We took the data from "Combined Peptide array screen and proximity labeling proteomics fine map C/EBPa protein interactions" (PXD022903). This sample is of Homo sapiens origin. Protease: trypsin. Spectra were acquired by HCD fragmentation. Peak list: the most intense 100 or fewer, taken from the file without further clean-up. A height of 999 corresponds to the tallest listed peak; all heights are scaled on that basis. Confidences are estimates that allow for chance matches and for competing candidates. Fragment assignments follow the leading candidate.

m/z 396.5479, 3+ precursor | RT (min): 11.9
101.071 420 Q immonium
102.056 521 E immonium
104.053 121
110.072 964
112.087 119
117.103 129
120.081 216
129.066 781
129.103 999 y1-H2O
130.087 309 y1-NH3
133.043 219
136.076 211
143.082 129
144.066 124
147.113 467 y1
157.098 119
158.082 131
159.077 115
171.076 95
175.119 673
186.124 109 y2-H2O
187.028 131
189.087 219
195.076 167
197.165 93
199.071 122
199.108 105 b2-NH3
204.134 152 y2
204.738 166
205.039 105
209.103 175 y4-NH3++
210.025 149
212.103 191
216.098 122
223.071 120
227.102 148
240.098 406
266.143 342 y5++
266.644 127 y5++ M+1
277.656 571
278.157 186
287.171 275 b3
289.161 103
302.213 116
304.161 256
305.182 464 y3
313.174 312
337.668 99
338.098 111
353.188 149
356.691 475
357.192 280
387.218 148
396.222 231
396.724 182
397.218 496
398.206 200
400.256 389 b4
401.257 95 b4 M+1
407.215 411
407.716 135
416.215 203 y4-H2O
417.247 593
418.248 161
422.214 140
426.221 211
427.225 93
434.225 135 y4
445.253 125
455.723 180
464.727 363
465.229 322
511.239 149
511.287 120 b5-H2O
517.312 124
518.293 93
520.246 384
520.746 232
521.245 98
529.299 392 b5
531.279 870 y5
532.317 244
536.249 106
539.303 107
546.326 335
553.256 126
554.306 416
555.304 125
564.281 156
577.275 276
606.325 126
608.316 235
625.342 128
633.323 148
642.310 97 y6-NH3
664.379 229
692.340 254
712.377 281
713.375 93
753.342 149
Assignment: KSALEQPETGK
Chance of being right: 99%
Modifications: none
Molecular formula: C50H86N14O19
Calculated monoisotopic mass: 1186.6194 Da
Mass error: +2.1 ppm
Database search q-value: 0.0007
Taxon: Homo sapiens
Likely interfering peptide: EQDTSAHLER [z=3] - y1 175.119, y2 304.161, y3 417.247, y4 554.306, y5 625.342, y6 712.377